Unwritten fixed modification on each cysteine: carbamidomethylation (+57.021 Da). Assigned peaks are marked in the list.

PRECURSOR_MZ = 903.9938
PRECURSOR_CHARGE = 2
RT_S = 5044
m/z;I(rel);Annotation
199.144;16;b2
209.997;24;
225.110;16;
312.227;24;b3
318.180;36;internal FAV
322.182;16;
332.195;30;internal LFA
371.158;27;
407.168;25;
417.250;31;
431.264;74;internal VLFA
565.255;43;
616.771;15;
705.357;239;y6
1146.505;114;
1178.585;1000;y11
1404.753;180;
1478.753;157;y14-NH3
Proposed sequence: VVLFAVPGAFTPTCSLK (confidence 90%)
Modified residues: only the fixed ones; Chemical formula: C85H135N19O22S; Theoretical neutral mass: 1805.9750 Da; Precursor mass error: -1.1 ppm; Share of listed intensity explained: 76%; Protein match: Glutaredoxin-dependent peroxiredoxin (CHLRE_01g014350v5, A8HPG8); Position in protein: 69-85; Order not fixed by the main ion series: F4-V6, P7-T11, P12-K17

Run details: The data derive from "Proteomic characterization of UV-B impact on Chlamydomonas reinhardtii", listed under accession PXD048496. Biological source: Chlamydomonas reinhardtii. Conditions of this sample: material: cells, membrane-enriched pellet; treatment: control (UV-B blocked); time: 16 h; medium: High Salt Medium. Protein digestion was performed with trypsin. Spectrometer: Q Exactive HF.